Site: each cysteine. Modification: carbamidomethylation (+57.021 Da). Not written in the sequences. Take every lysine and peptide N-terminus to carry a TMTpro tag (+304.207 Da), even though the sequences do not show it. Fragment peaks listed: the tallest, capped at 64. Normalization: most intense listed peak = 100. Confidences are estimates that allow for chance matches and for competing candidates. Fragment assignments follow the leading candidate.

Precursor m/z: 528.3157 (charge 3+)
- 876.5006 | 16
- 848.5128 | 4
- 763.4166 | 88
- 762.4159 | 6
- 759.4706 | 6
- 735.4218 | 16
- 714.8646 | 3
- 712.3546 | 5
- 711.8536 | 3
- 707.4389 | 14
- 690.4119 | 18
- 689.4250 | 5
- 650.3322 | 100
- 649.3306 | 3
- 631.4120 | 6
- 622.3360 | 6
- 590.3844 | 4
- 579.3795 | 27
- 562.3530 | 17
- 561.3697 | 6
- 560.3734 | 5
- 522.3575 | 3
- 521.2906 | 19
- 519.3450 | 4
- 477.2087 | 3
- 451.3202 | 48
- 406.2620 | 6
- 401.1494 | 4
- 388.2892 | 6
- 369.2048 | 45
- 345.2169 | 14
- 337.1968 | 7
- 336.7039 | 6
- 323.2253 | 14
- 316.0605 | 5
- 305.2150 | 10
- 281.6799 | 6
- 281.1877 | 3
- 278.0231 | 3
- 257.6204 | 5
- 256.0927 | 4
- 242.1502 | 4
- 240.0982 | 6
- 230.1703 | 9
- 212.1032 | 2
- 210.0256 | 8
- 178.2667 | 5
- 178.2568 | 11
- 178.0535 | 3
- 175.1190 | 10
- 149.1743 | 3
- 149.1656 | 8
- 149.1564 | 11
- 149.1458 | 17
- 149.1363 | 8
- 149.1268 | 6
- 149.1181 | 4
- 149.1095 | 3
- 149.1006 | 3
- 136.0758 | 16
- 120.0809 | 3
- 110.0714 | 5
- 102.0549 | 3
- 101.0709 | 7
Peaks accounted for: immonium Q (101.0709); immonium E (102.0549); internal IQ (242.1502); y(2)-NH3++ (281.6799); tag ion (305.2150); b(1) (406.2620); y(1) (451.3202); b(2) (521.2906); y(2)-H2O (561.3697); y(2)-NH3 (562.3530); y(2) (579.3795); a(3) (622.3360); b(3) (650.3322); y(3)-H2O (689.4250); y(3)-NH3 (690.4119); y(3) (707.4389); a(4) (735.4218); b(4) (763.4166); b(5) (876.5006)
Proposed sequence: TDELIQQK
Confidence in the match: 99%
Modified residues: only the fixed ones | Calculated monoisotopic mass: 1581.9223 Da | Precursor mass error: +1.9 ppm | Share of listed intensity explained: 57% | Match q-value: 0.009 | From protein: ATP-binding cassette sub-family C member 4 (Abcc4, E9Q236) | Neutral mass: 1581.925 Da | Order taken from the database: none

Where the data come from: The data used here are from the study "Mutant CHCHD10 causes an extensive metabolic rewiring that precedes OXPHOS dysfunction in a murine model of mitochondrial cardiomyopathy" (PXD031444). The sample originates from Mus musculus. Sample details: material: heart. Digestion protease: trypsin. How were the spectra acquired? On Orbitrap Fusion Lumos, using HCD.